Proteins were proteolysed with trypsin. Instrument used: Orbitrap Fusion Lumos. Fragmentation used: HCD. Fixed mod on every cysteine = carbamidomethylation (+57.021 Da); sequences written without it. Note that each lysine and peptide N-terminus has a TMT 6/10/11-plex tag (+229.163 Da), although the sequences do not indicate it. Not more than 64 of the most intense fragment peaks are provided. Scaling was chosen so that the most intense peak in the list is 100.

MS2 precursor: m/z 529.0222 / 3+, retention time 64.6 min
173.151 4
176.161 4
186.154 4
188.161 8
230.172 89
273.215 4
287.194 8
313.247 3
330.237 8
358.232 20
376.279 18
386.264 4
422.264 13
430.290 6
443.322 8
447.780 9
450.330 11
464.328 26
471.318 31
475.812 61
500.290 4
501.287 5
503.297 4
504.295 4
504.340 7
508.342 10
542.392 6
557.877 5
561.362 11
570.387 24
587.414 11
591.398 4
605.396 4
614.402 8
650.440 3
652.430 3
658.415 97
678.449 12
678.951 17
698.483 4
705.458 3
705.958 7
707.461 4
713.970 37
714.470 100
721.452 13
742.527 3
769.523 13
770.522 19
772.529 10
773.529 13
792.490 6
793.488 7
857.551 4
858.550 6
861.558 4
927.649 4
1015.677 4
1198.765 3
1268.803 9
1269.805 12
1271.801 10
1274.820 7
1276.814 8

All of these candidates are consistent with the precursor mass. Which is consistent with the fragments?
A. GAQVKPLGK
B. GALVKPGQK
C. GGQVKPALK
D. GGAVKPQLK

Select B (GALVKPGQK). The number of matched b and y ions is 5 for A, 14 for B, 3 for C and 4 for D.

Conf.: 99%
Assignments: 376.279 y1, 504.340 y2, 561.362 y3, 658.415 y4, 1015.677 y5, 508.342 y5^2, 557.877 y6^2, 287.194 b1, 358.232 b2, 471.318 b3, 570.387 b4, 927.649 b5, 464.328 b5^2, 605.396 b8^2, 330.237 a2, 443.322 a3, 542.392 a4, 230.172 whole tag